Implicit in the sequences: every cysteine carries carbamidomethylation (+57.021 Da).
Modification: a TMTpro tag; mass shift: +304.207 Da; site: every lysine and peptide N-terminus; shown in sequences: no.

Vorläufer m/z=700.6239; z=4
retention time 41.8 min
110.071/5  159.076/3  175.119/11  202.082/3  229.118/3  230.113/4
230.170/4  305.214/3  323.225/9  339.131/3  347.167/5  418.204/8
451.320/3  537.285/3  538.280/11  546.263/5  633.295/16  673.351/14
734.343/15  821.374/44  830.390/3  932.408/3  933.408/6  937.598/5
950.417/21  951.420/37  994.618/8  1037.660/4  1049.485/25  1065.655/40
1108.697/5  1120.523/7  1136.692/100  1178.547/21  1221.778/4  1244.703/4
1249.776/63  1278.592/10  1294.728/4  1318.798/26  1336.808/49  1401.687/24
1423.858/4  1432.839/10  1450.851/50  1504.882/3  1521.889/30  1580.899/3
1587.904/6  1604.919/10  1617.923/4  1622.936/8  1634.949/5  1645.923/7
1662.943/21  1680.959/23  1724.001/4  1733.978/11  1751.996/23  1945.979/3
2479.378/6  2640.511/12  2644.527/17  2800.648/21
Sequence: KAEGAALSNATGAVESTSQAGDR (99%)
Mods: only the fixed ones
Monoisotopic mass: 2798.4656 Da
Share of listed intensity explained: 68%
Bonds covered: 19 of 22
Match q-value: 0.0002
Protein match: Protein kinase C and casein kinase substrate in neurons protein 1 (Pacsin1, Q9Z0W5)
Organism: Rattus norvegicus
Order not fixed by the main ion series: K1-E3, G21-D22
Fragment annotation:
110.071/5(n/a)  159.076/3(TG internal)  175.119/11(y1)  202.082/3(SN internal)  229.118/3(VE internal)  230.113/4(ATG internal)
230.170/4(n/a)  305.214/3(tag ion)  323.225/9(n/a)  339.131/3(n/a)  347.167/5(y3)  418.204/8(y4)
451.320/3(n/a)  537.285/3(n/a)  538.280/11(n/a)  546.263/5(y5)  633.295/16(y6)  673.351/14(n/a)
734.343/15(y7)  821.374/44(y8)  830.390/3(n/a)  932.408/3(y9-H2O)  933.408/6(n/a)  937.598/5(b3)
950.417/21(y9)  951.420/37(n/a)  994.618/8(b4)  1037.660/4(a5)  1049.485/25(y10)  1065.655/40(b5)
1108.697/5(a6)  1120.523/7(y11)  1136.692/100(b6)  1178.547/21(n/a)  1221.778/4(a7)  1244.703/4(n/a)
1249.776/63(b7)  1278.592/10(y13)  1294.728/4(n/a)  1318.798/26(b8-H2O)  1336.808/49(b8)  1401.687/24(n/a)
1423.858/4(n/a)  1432.839/10(b9-H2O)  1450.851/50(b9)  1504.882/3(n/a)  1521.889/30(b10)  1580.899/3(n/a)
1587.904/6(n/a)  1604.919/10(b11-H2O)  1617.923/4(n/a)  1622.936/8(b11)  1634.949/5(n/a)  1645.923/7(n/a)
1662.943/21(b12-NH3)  1680.959/23(n/a)  1724.001/4(n/a)  1733.978/11(b13-NH3)  1751.996/23(n/a)  1945.979/3(n/a)
2479.378/6(n/a)  2640.511/12(n/a)  2644.527/17(n/a)  2800.648/21(n/a)

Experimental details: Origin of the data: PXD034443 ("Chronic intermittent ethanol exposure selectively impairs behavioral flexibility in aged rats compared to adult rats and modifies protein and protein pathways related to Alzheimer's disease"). Sample species: Rattus norvegicus. Recorded for this sample: material: hippocampus; time: young adult (8 weeks old at start); tmt mix: ethanol gavage and water gavage rats; fraction: 24. The sample was digested using trypsin. Note that the instrument was Q Exactive HF.